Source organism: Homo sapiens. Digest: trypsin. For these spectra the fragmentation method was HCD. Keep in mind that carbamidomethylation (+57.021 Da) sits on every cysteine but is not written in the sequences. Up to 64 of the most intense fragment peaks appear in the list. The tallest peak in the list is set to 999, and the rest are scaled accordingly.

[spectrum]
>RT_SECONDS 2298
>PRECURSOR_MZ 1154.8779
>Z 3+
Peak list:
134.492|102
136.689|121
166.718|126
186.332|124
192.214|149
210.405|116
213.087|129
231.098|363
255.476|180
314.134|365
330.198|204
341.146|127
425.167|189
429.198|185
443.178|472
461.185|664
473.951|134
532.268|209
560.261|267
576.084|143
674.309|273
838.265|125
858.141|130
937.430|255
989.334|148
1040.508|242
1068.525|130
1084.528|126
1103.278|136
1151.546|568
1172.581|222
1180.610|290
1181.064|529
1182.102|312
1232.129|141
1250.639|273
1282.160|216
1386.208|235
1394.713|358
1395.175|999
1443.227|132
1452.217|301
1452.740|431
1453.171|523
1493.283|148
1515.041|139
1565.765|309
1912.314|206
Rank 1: ETTEVNPETTPEVTNAALDEAVTIDN(+0.98)DKDTTK (prob. 60%)
Measured neutral mass: 3461.612 Da
Marked peaks:
* 937.430 = y8
* 1151.546 = y10
* 1250.639 = y11
* 1181.064 = y22++
* 1395.175 = y26++
* 1452.217 = y27++
* 231.098 = b2
* 461.185 = b4
* 560.261 = b5
* 674.309 = b6
* 1172.581 = y22-NH3++
* 213.087 = b2-H2O
* 314.134 = b3-H2O
* 443.178 = b4-H2O
* 532.268 = a5
* 341.146 = int. NPE
* 429.198 = int. PETT